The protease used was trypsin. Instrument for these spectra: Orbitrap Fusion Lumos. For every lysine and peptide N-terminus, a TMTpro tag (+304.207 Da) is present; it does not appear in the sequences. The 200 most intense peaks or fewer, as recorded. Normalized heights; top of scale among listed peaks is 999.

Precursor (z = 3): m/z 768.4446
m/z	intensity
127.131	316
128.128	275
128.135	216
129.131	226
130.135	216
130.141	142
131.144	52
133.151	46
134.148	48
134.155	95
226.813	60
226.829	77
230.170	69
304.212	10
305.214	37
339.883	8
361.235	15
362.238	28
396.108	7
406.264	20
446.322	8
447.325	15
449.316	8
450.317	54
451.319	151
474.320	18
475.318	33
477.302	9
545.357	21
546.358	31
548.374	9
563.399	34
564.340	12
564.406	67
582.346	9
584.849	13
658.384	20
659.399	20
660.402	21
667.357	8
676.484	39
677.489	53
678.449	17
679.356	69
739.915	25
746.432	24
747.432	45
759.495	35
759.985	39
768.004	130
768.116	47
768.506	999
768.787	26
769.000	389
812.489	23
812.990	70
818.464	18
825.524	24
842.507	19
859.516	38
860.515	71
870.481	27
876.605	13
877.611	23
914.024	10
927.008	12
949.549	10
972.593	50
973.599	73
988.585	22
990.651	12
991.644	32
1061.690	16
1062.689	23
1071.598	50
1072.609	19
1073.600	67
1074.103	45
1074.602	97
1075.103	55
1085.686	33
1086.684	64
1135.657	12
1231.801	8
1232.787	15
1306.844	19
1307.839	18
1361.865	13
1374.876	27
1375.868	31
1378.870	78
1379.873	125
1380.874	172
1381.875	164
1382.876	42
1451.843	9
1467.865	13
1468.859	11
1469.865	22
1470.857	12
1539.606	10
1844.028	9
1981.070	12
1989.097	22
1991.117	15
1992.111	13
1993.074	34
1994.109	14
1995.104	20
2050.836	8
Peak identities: 451.319 -> y(1)+; 564.406 -> y(2)+; 678.449 -> y(3)+; 825.524 -> y(4)+; 988.585 -> y(5)+; 1135.657 -> y(6)+; 812.990 -> y(8)++; 914.024 -> y(10)++; 949.549 -> y(11)++; 406.264 -> b(1)+; 477.302 -> b(2)+; 564.340 -> b(3)+; 679.356 -> b(4)+; 584.849 -> b(6)++; 658.384 -> b(7)++; 739.915 -> b(8)++; 870.481 -> b(10)++; 927.008 -> b(11)++; 305.214 -> cleaved tag; 127.131 -> reporter; 128.128 -> reporter; 128.135 -> reporter; 129.131 -> reporter; 130.135 -> reporter; 130.141 -> reporter; 131.144 -> reporter; 133.151 -> reporter; 134.148 -> reporter; 134.155 -> reporter
Match: TASN[+0.9840]GKFYFNLK (near certain)
PTMs: deamidation on N4 | Precursor error: -1.0 ppm | Intensity explained: 35% | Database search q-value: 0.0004